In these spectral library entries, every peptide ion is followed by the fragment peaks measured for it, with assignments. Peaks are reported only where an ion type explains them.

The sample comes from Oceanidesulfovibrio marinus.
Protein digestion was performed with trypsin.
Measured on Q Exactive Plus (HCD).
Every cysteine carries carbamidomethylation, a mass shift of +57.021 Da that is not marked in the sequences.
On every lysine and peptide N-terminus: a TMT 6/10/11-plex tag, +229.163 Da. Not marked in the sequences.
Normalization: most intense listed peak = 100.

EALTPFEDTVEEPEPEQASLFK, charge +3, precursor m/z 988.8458
102.055 : 6 imm E
199.107 : 16 int. TP
201.123 : 6 int. TV
217.082 : 4 int. DT
217.133 : 4 int. PF-CO
227.102 : 41 int. EP
229.118 : 11 int. VE
230.170 : 8 whole tag
241.082 : 6 int. EE-H2O
245.128 : 4 int. PF
259.092 : 12 int. EE
355.161 : 27 int. PEQ
358.161 : 3 int. VEE
359.212 : 5 b1
374.170 : 17 int. PFE
376.275 : 34 y1
426.198 : 12 int. PEQA
430.249 : 7 b2
453.198 : 4 int. EPEP
489.197 : 22 int. PFED
513.230 : 4 int. PEQAS
523.344 : 48 y2
543.333 : 23 b3
565.823 : 6 y8-H2O 2+
574.829 : 47 y8 2+
581.256 : 4 int. PEPEQ
590.245 : 6 int. PFEDT
626.371 : 7 b4-H2O
636.428 : 17 y3
644.381 : 100 b4
652.293 : 4 int. PEPEQA
678.871 : 4 y10-H2O 2+
687.876 : 30 y10 2+
723.460 : 36 y4
794.496 : 24 y5
888.502 : 18 b6
922.556 : 10 y6
1017.544 : 12 b7
1132.570 : 13 b8
1148.650 : 36 y8
1215.608 : 12 b9-H2O
1233.618 : 12 b9
1332.689 : 9 b10
1374.745 : 44 y10
1461.730 : 9 b11
1503.787 : 4 y11
1590.771 : 16 b12
1632.833 : 5 y12
Reliability: 0.99

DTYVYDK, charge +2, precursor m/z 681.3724
136.075 : 6 imm Y
230.170 : 80 whole tag
317.202 : 5 a1
345.197 : 39 b1
376.275 : 100 y1
418.250 : 5 a2
446.244 : 18 b2
491.302 : 13 y2
581.312 : 6 a3
609.307 : 27 b3
654.366 : 29 y3
672.366 : 16 precursor-H2O 2+
708.376 : 27 b4
753.436 : 13 y4
871.438 : 8 b5
916.497 : 8 y5
986.466 : 35 b6
1017.546 : 12 y6
Reliability: 0.99

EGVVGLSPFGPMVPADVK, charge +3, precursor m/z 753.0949
102.055 : 24 imm E
120.081 : 9 imm F
230.169 : 11 whole tag
268.165 : 36 int. VPA
286.121 : 7 int. GPM
302.149 : 14 int. PFG
332.159 : 9 int. SPF
376.275 : 30 y1
379.733 : 22 y5 2+
383.191 : 30 int. VPAD
475.343 : 23 y2
515.301 : 9 b3
614.370 : 12 b4
671.391 : 12 b5
758.459 : 100 y5
784.475 : 23 b6
853.497 : 20 b7-H2O
871.507 : 32 b7
1172.651 : 15 b10
Reliability: 0.99

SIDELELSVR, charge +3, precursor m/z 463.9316
102.055 : 36 imm E
158.092 : 8 y1-NH3
159.113 : 7 int. SV-CO
175.119 : 33 y1
187.107 : 4 int. SV
201.123 : 2 int. LS
215.139 : 9 int. EL-CO
225.123 : 3 int. EL-H2O
230.170 : 8 whole tag
243.133 : 7 int. EL
245.076 : 5 int. DE
257.161 : 7 y2-NH3
274.187 : 8 y2
317.202 : 9 b1
344.191 : 4 y3-NH3
361.219 : 55 y3
402.290 : 4 a2
430.286 : 17 b2
456.293 : 3 y4-H2O
457.275 : 3 y4-NH3
474.303 : 73 y4
545.312 : 60 b3
585.335 : 15 y5-H2O
603.345 : 64 y5
646.360 : 13 a4
656.342 : 3 b4-H2O
674.355 : 100 b4
716.432 : 7 y6
759.446 : 2 a5
769.425 : 2 b5-H2O
787.439 : 22 b5
916.484 : 14 b6
Reliability: 0.99